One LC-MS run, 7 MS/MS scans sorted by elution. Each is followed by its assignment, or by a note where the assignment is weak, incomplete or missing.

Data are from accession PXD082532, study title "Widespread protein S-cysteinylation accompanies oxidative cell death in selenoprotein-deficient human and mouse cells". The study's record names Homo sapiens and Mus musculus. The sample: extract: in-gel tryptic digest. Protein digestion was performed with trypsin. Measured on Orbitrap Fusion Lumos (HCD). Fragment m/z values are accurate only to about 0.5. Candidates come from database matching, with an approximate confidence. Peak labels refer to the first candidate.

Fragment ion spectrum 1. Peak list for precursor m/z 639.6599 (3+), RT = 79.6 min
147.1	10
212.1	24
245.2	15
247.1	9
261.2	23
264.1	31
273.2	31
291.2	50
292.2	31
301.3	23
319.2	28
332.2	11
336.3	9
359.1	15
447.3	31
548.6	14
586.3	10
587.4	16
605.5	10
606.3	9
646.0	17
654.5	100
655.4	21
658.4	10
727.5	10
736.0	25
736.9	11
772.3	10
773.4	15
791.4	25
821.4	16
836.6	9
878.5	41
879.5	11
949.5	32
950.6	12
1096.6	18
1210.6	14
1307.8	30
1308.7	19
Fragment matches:
ion	m/z
y(1)+ +K	147.1
y(2)+ +N	261.2
y(3)+ +A	332.2
y(6)+ +AAL	587.4
y(9)+ +GPH	878.5
y(10)+ +A	949.5
y(12)+ +NF	1210.6
y(13)+ +P	1307.8
y(13)++	654.5
y(14)++ +Y	736.0
b(2)+ +[+42.0106]-LY	319.2
b(3)+ +Q	447.3
a(2)+	291.2
b(9)++ or y(11)++	548.6
b(6)+ or y(8)+	821.4
y(11)+ or b(9)+	1096.6
y(9)+ isotope	879.5
y(10)+ isotope	950.6
y(13)+ isotope	1308.7
Putative peptide: [+42.0106]-LYQYPNFAGPHAALANK
Confidence: good, 85%
PTMs: acetylation on the N-terminus | Error: -0.1 ppm | Explained intensity: 59% | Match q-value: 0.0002 | Precursor neutral mass: 1915.958 Da

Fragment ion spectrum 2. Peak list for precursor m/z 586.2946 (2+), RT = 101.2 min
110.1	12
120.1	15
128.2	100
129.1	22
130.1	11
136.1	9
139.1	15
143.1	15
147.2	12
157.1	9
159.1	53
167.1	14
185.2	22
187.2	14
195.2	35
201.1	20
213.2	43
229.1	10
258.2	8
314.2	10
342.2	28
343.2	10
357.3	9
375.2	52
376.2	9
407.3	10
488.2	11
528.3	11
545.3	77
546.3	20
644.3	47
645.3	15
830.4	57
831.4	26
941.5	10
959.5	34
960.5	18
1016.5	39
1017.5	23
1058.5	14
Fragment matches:
ion	m/z
y(1)+ +K	147.2
y(2)+ +C[+125.0477]	375.2
y(3)+ +L	488.2
y(4)+ +G	545.3
y(5)+ +V	644.3
y(6)+ +W	830.4
y(7)+ +E	959.5
y(8)+ +G	1016.5
b(2)+ +[+42.0106]-LG	213.2
b(3)+ +E	342.2
b(4)+ +W	528.3
y(2)-H2O+	357.3
y(7)-H2O+	941.5
b(2)-H2O+	195.2
a(1)+	128.2
a(2)+	185.2
a(3)+	314.2
imm W	159.1
y(2)+ isotope	376.2
y(4)+ isotope	546.3
y(5)+ isotope	645.3
y(6)+ isotope	831.4
y(7)+ isotope	960.5
y(8)+ isotope	1017.5
Putative peptide: [+42.0106]-LGEWVGLC[+125.0477]K
Confidence: fair, 75%
Precursor neutral mass: 1170.575 Da

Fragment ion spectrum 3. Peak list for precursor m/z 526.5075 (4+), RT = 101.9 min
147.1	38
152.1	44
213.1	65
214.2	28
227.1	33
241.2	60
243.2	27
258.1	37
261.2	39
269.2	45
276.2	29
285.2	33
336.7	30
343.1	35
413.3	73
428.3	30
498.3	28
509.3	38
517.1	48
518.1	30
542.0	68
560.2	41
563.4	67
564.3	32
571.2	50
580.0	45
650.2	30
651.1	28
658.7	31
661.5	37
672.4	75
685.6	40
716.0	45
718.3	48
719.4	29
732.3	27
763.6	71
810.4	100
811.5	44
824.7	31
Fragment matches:
ion	m/z
y(1)+ +K	147.1
y(2)+ +E	276.2
y(3)+ +H	413.3
y(4)+ +F	560.2
y(9)++	580.0
y(13)++	824.7
b(2)+ +[+42.0106]-HY	343.1
b(4)+ +LD	571.2
b(5)+ +F	718.3
b(8)++ +INH	542.0
b(10)++ +YA	658.7
b(11)++ +N	716.0
a(1)+	152.1
a(3)+	428.3
b(10)-H2O++ or b(10)-NH3++	650.2
b(5)+ isotope	719.4
Putative peptide: [+42.0106]-HYLDFINHYANLFHEK
Confidence: fair, 80%
Precursor neutral mass: 2102.001 Da

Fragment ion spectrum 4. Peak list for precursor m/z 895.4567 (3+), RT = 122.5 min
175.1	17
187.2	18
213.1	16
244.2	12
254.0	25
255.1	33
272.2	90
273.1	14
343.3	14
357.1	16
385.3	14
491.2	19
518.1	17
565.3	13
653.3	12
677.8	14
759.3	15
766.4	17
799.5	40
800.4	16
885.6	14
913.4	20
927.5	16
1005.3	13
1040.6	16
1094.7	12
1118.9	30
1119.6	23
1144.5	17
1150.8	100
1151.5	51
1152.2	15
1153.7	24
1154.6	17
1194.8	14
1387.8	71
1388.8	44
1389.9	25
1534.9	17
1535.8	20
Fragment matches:
ion	m/z
y(1)+ +R	175.1
y(6)+	799.5
y(7)+ +Q	927.5
y(8)+ +L	1040.6
y(9)+ +L	1153.7
y(11)+ +PH	1387.8
y(12)+ +F	1534.9
y(19)++	1150.8
b(2)+ +[+42.0106]-ND	272.2
b(3)+ +I	385.3
b(13)++	766.4
b(2)-H2O+	254.0
b(2)-NH3+	255.1
a(2)+	244.2
y(6)+ isotope	800.4
y(9)+ isotope	1154.6
y(11)+ isotope	1388.8
y(12)+ isotope	1535.8
Putative peptide: [+42.0106]-NDIPSSYM[+15.9949]ALFPHLLQPVLWER
Confidence: speculative, 35%
Precursor neutral mass: 2683.348 Da

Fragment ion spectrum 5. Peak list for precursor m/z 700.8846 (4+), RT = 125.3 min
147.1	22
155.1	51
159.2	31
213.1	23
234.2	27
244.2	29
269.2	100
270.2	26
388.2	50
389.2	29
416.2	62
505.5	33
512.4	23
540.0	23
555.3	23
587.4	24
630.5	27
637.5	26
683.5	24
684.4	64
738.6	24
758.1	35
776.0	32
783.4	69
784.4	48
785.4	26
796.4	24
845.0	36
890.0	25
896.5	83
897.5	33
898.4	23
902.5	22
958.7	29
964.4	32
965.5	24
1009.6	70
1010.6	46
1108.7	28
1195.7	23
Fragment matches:
ion	m/z
y(1)+ +K	147.1
y(2)+ +S	234.2
y(5)+ +HAL	555.3
y(6)+ +E	684.4
y(7)+ +V	783.4
y(8)+ +L	896.5
y(9)+ +L	1009.6
y(9)++	505.5
y(10)+ +V	1108.7
y(11)+ +S	1195.7
y(15)++	776.0
y(17)++ +ID	890.0
y(18)++ +H	958.7
y(21)+++ +GWL	758.1
y(23)+++ +FI	845.0
b(2)+ +[+26.0157]-AG	155.1
b(3)+ +N	269.2
b(4)+ +F	416.2
a(4)+	388.2
y(14)-H2O++ or b(14)-NH3++	738.6
imm W	159.2
y(8)+ isotope	897.5
y(9)+ isotope	1010.6
Putative peptide: [+26.0157]-AGNFIGWLHIDGANLSVLLVEHALSK
Confidence: good, 85%
PTMs: an acetaldehyde adduct on the N-terminus | Error: +0.8 ppm | Explained intensity: 69% | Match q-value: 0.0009 | Precursor neutral mass: 2799.509 Da

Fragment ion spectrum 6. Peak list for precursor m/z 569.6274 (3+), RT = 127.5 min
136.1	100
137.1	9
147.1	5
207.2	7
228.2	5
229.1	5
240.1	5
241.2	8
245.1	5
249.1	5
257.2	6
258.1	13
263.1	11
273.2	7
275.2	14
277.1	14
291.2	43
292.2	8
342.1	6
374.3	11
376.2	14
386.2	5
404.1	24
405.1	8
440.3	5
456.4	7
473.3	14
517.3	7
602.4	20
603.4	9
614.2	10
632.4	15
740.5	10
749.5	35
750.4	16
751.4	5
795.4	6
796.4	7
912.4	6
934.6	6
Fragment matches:
ion	m/z
y(1)+ +K	147.1
y(2)+ +Q	275.2
y(3)+ +V	374.3
y(4)+ +V	473.3
y(5)+ +E	602.4
y(6)+ +F	749.5
y(7)+ +Y	912.4
b(2)+ +[+42.0106]-TF	291.2
b(3)+ +I	404.1
b(4)+ +I	517.3
b(5)+ +D	632.4
b(6)+ +Y	795.4
y(2)-H2O+	257.2
y(2)-NH3+	258.1
b(2)-H2O+	273.2
b(3)-H2O+	386.2
a(2)+	263.1
a(3)+	376.2
imm Y	136.1
b(3)+ isotope	405.1
y(5)+ isotope	603.4
y(6)+ isotope	750.4
Putative peptide: [+42.0106]-TFIIDYYFEVVQK
Confidence: good, 85%
PTMs: acetylation on the N-terminus | Error: +0.0 ppm | Explained intensity: 75% | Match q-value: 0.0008 | Precursor neutral mass: 1705.860 Da

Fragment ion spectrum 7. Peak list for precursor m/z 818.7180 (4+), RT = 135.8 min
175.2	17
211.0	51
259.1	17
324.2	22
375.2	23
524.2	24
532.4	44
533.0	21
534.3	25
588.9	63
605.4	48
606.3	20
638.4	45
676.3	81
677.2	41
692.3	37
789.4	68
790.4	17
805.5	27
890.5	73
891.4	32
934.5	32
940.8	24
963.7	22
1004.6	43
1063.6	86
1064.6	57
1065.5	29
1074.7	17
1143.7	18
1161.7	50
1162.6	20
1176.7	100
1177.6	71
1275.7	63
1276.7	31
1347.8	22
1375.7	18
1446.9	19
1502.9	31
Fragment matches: no ion series assigned
Putative peptide: unidentified
Precursor neutral mass: 3270.843 Da